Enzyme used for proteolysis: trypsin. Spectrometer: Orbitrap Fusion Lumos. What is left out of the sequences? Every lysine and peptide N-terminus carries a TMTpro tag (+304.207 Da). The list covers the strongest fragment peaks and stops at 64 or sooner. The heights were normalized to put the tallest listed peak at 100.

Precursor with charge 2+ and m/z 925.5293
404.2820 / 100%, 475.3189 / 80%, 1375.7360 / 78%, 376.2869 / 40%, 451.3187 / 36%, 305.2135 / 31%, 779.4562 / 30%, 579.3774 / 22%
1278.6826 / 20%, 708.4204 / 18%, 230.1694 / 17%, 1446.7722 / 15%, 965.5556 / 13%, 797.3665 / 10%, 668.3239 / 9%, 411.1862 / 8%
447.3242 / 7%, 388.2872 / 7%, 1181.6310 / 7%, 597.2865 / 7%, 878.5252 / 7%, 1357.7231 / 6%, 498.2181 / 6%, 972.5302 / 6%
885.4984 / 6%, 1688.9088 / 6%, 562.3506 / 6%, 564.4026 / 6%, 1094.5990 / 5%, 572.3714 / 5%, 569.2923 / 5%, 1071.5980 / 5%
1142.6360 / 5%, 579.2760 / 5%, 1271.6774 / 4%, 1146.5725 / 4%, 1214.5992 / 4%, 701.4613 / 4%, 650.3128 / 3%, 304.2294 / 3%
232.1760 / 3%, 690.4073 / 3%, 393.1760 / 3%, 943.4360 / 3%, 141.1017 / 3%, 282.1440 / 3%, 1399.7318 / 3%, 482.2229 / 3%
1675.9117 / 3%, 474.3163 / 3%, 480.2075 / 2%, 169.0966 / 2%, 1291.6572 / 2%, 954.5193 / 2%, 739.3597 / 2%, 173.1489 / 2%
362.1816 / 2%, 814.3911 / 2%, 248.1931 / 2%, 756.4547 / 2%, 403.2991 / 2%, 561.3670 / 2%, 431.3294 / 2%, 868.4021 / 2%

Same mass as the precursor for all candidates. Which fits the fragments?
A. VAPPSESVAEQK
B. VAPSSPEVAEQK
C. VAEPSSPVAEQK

Best fit: A
The b and y ion matches total 21 for A, 16 for B and 14 for C.

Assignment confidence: 99%
Annotation:
mz,ion
404.28,b1
475.32,b2
1375.74,y10
376.29,a1
451.32,y1
305.21,cleaved tag
779.46,y4
579.38,y2
1278.68,y9
708.42,y3
1446.77,y11
965.56,y6
411.19,int PPSE
447.32,a2
1181.63,y8
597.29,int PPSESV
878.53,y5
1357.72,y10-H2O
498.22,int PPSES
972.53,b7
885.50,b6
562.35,y2-NH3
1094.60,y7
572.37,b3
1071.60,b8
1142.64,b9
1271.68,b10
690.41,y3-H2O
141.10,int AP-CO
282.14,int PPS
1399.73,b11
169.10,int AP
954.52,b7-H2O
756.45,b5
561.37,y2-H2O